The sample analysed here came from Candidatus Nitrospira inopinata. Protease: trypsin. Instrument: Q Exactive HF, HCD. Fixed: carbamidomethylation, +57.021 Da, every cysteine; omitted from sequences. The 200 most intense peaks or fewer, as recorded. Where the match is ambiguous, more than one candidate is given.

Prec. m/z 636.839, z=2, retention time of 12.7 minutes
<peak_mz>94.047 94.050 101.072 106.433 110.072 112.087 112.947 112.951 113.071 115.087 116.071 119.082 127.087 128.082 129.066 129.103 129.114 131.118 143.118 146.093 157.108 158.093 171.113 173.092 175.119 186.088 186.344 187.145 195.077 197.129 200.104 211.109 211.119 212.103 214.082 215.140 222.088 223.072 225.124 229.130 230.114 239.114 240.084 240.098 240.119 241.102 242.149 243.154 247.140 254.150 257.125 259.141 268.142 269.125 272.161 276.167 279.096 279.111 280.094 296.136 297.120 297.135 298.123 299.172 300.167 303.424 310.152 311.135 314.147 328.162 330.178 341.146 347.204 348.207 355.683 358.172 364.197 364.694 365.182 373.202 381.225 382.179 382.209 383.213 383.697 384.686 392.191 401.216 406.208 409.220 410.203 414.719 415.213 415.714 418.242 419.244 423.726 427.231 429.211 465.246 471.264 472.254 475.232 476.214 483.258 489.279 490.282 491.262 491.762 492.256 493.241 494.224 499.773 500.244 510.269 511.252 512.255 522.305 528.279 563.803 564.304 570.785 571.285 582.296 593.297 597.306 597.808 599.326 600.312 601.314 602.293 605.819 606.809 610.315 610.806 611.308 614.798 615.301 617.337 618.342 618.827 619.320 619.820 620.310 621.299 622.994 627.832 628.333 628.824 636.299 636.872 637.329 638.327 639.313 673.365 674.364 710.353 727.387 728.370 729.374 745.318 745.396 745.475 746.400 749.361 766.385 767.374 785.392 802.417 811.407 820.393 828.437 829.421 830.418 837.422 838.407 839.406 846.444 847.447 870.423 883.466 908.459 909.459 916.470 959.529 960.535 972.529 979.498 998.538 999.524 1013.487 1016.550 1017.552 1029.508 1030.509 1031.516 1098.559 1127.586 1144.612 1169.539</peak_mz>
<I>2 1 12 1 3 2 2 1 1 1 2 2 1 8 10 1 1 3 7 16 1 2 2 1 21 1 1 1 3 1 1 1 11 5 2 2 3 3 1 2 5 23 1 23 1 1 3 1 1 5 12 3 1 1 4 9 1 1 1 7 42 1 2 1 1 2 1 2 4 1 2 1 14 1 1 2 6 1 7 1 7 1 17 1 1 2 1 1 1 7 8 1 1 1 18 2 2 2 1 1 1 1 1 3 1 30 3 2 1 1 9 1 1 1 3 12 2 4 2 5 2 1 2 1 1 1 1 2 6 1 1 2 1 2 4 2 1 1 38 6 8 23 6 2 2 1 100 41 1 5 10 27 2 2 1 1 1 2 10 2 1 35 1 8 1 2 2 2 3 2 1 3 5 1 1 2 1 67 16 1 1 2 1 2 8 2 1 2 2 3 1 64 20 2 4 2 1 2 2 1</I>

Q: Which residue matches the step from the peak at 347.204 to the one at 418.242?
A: The residue mass of alanine (A) is 71.037, which matches the gap of 71.038.

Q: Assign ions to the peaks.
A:
* 175.119 = y1 +R
* 276.167 = y2 +T
* 347.204 = y3 +A
* 418.242 = y4 +A
* 489.279 = y5 +A
* 617.337 = y6 +Q
* 745.396 = y7 +Q
* 373.202 = y7²⁺
* 846.444 = y8 +T
* 423.726 = y8²⁺
* 959.529 = y9 +L
* 1016.550 = y10 +G
* 1144.612 = y11 +Q
* 257.125 = b2 +QQ
* 314.147 = b3 +G
* 427.231 = b4 +L
* 528.279 = b5 +T
* 1098.559 = b11
* 157.108 = y1-H2O
* 158.093 = y1-NH3
* 259.141 = y2-NH3
* 330.178 = y3-NH3
* 401.216 = y4-NH3
* 471.264 = y5-H2O
* 472.254 = y5-NH3
* 599.326 = y6-H2O
* 600.312 = y6-NH3
* 300.167 = y6-H2O²⁺
* 727.387 = y7-H2O
* 728.370 = y7-NH3
* 364.197 = y7-H2O²⁺
* 828.437 = y8-H2O
* 829.421 = y8-NH3
* 414.719 = y8-H2O²⁺
* 415.213 = y8-NH3²⁺
* 998.538 = y10-H2O
* 999.524 = y10-NH3
* 499.773 = y10-H2O²⁺
* 1127.586 = y11-NH3
* 563.803 = y11-H2O²⁺
* 239.114 = b2-H2O
* 240.098 = b2-NH3
* 296.136 = b3-H2O
* 297.120 = b3-NH3
* 409.220 = b4-H2O
* 410.203 = b4-NH3
* 510.269 = b5-H2O
* 511.252 = b5-NH3
* 639.313 = b6-NH3
* 766.385 = b7-H2O
* 767.374 = b7-NH3
* 837.422 = b8-H2O
* 838.407 = b8-NH3
* 908.459 = b9-H2O
* 979.498 = b10-H2O
* 101.072 = a1
* 229.130 = a2
* 627.832 = parent-H2O²⁺
* 143.118 = GL-CO internal
* 171.113 = GL internal
* 173.092 = AT internal
* 186.088 = QG internal
* 187.145 = LT-CO internal
* 197.129 = LT-H2O internal
* 200.104 = QA internal
* 212.103 = TQ-H2O internal
* 215.140 = LT internal
* 230.114 = TQ internal
* 254.150 = GLT-H2O internal
* 272.161 = GLT internal
* 299.172 = QGL internal
* 328.162 = QQA internal
* 358.172 = TQQ internal
* 429.211 = TQQA internal
* 112.087 = Imm-R-NH3
* 129.114 = Imm-R
* 240.119 = b2-H2O M+1
* 241.102 = b2-NH3 M+1
* 298.123 = b3-NH3 M+1
* 348.207 = y3 M+1
* 415.714 = y8-NH3²⁺ M+1
* 419.244 = y4 M+1
* 490.282 = y5 M+1
* 512.255 = b5-NH3 M+1
* 564.304 = y11-H2O²⁺ M+1
* 601.314 = y6-NH3 M+1
* 618.342 = y6 M+1
* 628.333 = parent-H2O²⁺ M+1
* 729.374 = y7-NH3 M+1
* 746.400 = y7 M+1
* 830.418 = y8-NH3 M+1
* 839.406 = b8-NH3 M+1
* 847.447 = y8 M+1
* 909.459 = b9-H2O M+1
* 960.535 = y9 M+1
* 1017.552 = y10 M+1

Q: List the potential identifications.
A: QQGLTQQAAATR [99%]

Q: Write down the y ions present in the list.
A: y1, y2, y3, y4, y5, y6, y7, y8, y9, y10 and y11.